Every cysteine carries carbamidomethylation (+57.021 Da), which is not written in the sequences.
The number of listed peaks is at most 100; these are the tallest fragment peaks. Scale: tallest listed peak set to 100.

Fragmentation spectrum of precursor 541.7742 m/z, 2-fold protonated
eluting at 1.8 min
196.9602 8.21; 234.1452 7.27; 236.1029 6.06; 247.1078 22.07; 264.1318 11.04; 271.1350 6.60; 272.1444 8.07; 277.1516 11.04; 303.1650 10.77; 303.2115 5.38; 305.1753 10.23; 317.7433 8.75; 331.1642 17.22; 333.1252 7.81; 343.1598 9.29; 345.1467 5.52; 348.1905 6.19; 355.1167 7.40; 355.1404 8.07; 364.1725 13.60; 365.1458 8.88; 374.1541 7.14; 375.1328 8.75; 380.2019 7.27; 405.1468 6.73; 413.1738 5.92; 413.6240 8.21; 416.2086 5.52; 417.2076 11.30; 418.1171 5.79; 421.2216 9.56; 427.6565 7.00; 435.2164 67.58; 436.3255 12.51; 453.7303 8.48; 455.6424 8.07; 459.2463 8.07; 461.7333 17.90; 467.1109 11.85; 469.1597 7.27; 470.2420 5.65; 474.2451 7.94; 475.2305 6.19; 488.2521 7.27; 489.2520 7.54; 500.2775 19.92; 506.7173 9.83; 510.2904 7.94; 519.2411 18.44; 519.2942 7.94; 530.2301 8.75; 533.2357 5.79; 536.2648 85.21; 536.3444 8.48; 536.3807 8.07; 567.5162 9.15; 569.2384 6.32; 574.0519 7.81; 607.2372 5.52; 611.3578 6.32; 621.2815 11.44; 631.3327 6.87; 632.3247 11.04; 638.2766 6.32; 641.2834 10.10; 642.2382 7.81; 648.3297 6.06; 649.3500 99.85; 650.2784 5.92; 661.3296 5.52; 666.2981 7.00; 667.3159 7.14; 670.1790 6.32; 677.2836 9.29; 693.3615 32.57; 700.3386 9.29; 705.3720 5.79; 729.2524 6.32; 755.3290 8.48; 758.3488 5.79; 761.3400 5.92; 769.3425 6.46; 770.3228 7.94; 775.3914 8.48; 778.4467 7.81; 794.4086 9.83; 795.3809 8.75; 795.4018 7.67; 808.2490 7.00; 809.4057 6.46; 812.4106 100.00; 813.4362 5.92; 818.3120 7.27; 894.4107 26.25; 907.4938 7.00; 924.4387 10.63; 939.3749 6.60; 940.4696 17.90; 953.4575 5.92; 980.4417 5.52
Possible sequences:
#1 AAQYITSNSK [99%]
Molecular formula: C46H75N13O17
Precursor mass error: -6.0 ppm
Explained intensity: 42%
Bond coverage: 7 of 9
Residues the ladder does not order: S9-K10
Explained peaks: y2 at 234.1452; y3 at 348.1905; y4 at 435.2164; y5 at 536.2648; y6 at 649.3500; y7 at 812.4106; y8 at 940.4696; b3 at 271.1350; b6 at 648.3297; y3-17 at 331.1642; y4-18 at 417.2076; y5-17 at 519.2411; y6-18 at 631.3327; y6-17 at 632.3247; y7-18 at 794.4086; y7-17 at 795.3809; y8-18^2+ at 461.7333; internal YI at 277.1516; internal ITSN at 416.2086

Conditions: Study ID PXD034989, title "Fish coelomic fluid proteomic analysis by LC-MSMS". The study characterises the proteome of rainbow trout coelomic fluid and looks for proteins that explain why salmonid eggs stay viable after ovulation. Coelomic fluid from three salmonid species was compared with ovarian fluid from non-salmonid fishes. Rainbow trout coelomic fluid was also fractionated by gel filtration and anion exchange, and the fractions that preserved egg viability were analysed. The peptides result from digestion with trypsin. Spectra were acquired on timsTOF Pro.